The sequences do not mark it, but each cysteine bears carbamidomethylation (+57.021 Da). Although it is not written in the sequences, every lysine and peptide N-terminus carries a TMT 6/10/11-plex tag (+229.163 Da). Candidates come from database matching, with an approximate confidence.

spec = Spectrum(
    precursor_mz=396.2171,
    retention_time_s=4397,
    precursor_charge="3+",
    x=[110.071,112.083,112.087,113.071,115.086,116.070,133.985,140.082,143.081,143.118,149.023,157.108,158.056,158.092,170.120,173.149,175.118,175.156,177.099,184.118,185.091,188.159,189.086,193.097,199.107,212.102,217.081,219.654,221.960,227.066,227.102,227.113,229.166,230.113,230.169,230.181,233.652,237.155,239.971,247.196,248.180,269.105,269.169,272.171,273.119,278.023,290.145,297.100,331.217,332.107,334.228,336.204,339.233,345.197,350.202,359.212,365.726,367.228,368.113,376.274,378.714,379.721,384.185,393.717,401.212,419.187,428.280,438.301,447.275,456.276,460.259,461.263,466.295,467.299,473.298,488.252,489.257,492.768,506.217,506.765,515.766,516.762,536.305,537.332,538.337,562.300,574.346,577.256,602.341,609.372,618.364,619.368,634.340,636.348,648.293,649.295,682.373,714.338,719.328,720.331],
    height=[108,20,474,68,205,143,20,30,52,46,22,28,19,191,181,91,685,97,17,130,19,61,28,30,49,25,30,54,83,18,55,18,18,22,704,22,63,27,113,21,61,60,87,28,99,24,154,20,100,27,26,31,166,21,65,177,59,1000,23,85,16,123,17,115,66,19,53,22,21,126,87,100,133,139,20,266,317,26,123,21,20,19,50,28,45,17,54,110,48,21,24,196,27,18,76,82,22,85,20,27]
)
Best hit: SRPESPER (likely)
Measured neutral mass: 1185.629 Da
Assigned peaks: imm. R-NH3 = 112.087 | y1-H2O = 157.108 | y1-NH3 = 158.092 | y1 = 175.118 | tag ion = 230.169 | b2²⁺ = 237.155 | b4²⁺ = 350.202 | y3-NH3 = 384.185 | b5²⁺ = 393.717 | y3 = 401.212 | b2-NH3 = 456.276 | b2 = 473.298 | b7²⁺ = 506.765 | b4-NH3 = 682.373 | y6 = 714.338
Likely co-fragmented peptide: HVAAASEDR (3+, m/z 395.55): y2 = 290.145 | y3 = 419.187 | b2 = 466.295 | y4 = 506.217 | b3 = 537.332 | y5 = 577.256 | y6 = 648.293 | y7 = 719.328

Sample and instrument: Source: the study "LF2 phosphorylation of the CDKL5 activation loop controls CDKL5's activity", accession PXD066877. The sample material stems from Chlamydomonas reinhardtii. Conditions of this sample: method: TMT 6-plex, Q Exactive Plus. The proteins were cleaved with trypsin. How were the ions fragmented? By HCD.